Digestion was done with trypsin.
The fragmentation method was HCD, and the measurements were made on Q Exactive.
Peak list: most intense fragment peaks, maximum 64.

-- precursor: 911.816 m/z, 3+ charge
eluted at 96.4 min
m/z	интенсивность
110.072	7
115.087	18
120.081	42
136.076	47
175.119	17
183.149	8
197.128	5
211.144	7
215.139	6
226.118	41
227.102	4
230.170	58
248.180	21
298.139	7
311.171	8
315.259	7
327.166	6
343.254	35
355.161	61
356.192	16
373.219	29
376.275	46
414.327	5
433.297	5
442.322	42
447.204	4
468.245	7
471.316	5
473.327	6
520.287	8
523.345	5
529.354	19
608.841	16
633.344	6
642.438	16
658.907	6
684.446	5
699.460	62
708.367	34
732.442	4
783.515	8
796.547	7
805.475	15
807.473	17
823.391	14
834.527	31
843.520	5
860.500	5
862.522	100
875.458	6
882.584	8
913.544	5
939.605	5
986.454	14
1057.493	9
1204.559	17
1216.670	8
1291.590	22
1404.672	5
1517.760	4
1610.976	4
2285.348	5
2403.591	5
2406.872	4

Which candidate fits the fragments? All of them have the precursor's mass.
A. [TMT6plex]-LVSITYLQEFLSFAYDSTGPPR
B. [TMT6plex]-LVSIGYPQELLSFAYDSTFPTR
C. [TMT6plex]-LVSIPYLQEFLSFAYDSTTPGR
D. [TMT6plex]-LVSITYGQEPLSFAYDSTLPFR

B, namely [TMT6plex]-LVSIGYPQELLSFAYDSTFPTR.

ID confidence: firm, 99%
Annotation: 120.081 is imm(F), 136.076 is imm(Y), 175.119 is y1, 226.118 is internal PQ, 230.170 is whole tag, 311.171 is y5(2+), 315.259 is a1, 343.254 is b1, 355.161 is internal PQE, 356.192 is y3-NH3, 373.219 is y3, 414.327 is a2, 442.322 is b2, 468.245 is internal PQEL, 520.287 is y4, 529.354 is b3, 642.438 is b4, 699.460 is b5, 708.367 is y6, 823.391 is y7, 834.527 is a6, 862.522 is b6, 986.454 is y8, 1057.493 is y9, 1204.559 is y10, 1216.670 is b9, 1291.590 is y11, 1404.672 is y12, 1517.760 is y13